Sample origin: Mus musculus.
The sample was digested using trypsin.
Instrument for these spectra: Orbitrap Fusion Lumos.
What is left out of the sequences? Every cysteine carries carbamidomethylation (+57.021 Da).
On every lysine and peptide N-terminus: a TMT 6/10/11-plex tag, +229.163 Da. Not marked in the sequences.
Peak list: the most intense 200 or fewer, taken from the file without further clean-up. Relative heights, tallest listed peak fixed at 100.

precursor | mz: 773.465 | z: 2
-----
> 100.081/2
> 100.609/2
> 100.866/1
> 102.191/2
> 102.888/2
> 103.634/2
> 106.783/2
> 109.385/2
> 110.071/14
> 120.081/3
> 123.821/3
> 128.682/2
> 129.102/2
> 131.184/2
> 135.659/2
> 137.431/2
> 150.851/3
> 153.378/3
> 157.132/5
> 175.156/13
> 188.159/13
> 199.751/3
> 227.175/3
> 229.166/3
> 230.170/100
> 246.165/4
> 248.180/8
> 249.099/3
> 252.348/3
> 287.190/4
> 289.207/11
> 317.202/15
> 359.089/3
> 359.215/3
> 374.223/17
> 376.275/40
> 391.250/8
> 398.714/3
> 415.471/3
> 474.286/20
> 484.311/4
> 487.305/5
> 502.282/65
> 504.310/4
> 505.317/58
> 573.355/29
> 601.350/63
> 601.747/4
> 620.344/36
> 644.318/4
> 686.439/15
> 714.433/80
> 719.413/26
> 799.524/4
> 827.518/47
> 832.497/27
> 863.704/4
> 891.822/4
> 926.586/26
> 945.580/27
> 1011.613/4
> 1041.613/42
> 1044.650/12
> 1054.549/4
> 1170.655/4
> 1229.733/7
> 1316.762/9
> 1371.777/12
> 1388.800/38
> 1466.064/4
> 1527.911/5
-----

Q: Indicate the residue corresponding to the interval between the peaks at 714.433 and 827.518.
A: The step is 113.085; leucine or isoleucine (L/I) has residue mass 113.084 and matches it.

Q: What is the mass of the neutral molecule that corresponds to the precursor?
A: 1544.915 Da, where the mass equals 2 times (m/z − 1.00728).

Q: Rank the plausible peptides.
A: SGQVLLVDEK
Assignment confidence: firm, 99%

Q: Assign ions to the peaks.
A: 376.275 = y1 | 505.317 = y2 | 620.344 = y3 | 719.413 = y4 | 832.497 = y5 | 945.580 = y6 | 1044.650 = y7 | 1229.733 = y9 | 317.202 = b1 | 374.223 = b2 | 502.282 = b3 | 601.350 = b4 | 714.433 = b5 | 827.518 = b6 | 926.586 = b7 | 1041.613 = b8 | 1170.655 = b9 | 487.305 = y2-H2O | 289.207 = a1 | 474.286 = a3 | 573.355 = a4 | 686.439 = a5 | 799.524 = a6 | 227.175 = internal LL | 230.170 = intact tag

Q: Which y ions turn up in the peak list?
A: y1, y2, y3, y4, y5, y6, y7 and y9.

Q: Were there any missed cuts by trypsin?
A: Zero missed sites.

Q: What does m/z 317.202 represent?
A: Identity of m/z 317.202: b1 - the first residue (S), charge 1+.

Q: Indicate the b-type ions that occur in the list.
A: b1, b2, b3, b4, b5, b6, b7, b8 and b9.